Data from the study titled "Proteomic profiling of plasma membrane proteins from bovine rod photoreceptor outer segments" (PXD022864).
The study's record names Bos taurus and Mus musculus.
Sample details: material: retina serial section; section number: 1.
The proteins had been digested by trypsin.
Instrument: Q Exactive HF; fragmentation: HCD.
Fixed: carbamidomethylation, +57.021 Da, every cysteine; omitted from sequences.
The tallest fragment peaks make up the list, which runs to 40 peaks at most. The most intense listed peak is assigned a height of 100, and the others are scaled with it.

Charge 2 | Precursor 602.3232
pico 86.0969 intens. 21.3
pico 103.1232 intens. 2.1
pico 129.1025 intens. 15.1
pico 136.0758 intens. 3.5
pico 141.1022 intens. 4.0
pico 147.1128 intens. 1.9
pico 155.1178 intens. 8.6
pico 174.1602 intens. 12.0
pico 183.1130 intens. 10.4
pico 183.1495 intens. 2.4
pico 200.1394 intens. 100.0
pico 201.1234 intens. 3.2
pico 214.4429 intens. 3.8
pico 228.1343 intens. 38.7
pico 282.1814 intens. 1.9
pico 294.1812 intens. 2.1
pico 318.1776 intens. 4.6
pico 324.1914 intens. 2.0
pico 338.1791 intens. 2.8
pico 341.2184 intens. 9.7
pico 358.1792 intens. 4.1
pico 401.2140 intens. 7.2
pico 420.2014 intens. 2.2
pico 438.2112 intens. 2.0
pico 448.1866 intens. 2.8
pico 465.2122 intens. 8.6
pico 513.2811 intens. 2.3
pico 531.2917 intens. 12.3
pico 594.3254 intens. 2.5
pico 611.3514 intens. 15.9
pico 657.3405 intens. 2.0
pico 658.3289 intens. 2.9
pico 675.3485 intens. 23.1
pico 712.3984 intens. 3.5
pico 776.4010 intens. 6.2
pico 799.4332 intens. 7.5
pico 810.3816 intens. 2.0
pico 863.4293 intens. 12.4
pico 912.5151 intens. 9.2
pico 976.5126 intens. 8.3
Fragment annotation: immonium L/I at 86.0969; y1-H2O at 129.1025; y1 at 147.1128; internal LS-H2O at 183.1130; a2 at 200.1394; internal LS at 201.1234; b2 at 228.1343; y3 at 318.1776; b3-NH3 at 324.1914; y6 2+ at 338.1791; b3 at 341.2184; internal PIM(ox) at 358.1792; y4-CH4SO at 401.2140; y4-NH3 at 448.1866; y4 at 465.2122; y6-CH4SO at 611.3514; y6-NH3 at 658.3289; y6 at 675.3485; y7-CH4SO at 712.3984; y7 at 776.4010; y8-CH4SO at 799.4332; y8 at 863.4293; y9-CH4SO at 912.5151; y9 at 976.5126
ID: NILSTPIM(ox)NGK - 99%
Mods: oxidation on M8; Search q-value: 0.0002; Source protein: Rod cGMP-specific 3',5'-cyclic phosphodiesterase subunit beta (Pde6b, P23440); Species: Mus musculus; Neutral mass: 1202.632 Da